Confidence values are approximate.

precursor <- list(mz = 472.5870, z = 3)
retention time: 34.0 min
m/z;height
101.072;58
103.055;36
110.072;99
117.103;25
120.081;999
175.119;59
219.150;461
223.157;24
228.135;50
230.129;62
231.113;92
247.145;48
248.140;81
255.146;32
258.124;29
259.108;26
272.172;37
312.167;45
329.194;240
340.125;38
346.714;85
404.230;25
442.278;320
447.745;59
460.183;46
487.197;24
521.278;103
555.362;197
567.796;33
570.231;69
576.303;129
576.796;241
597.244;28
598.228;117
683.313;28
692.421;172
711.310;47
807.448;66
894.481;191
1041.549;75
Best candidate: FVQFSDHIIGPR (very strong, 99%)
Matched intensity: 84%; Residues the ladder does not order: F1-V2
Interpreted peaks: immonium Q = 101.072 | immonium H = 110.072 | immonium F = 120.081 | y1 = 175.119 | a2 = 219.150 | internal VQ = 228.135 | b2 = 247.145 | y2-NH3 = 255.146 | y2 = 272.172 | y3-NH3 = 312.167 | y3 = 329.194 | internal SDH = 340.125 | y6²⁺ = 346.714 | y7²⁺ = 404.230 | y4 = 442.278 | y8²⁺ = 447.745 | internal FSDH = 487.197 | y9²⁺ = 521.278 | y5 = 555.362 | y10-H2O²⁺ = 576.303 | y10-NH3²⁺ = 576.796 | y6 = 692.421 | y7 = 807.448 | y8 = 894.481 | y9 = 1041.549

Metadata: Protease used: trypsin. The measurements were made on Q Exactive.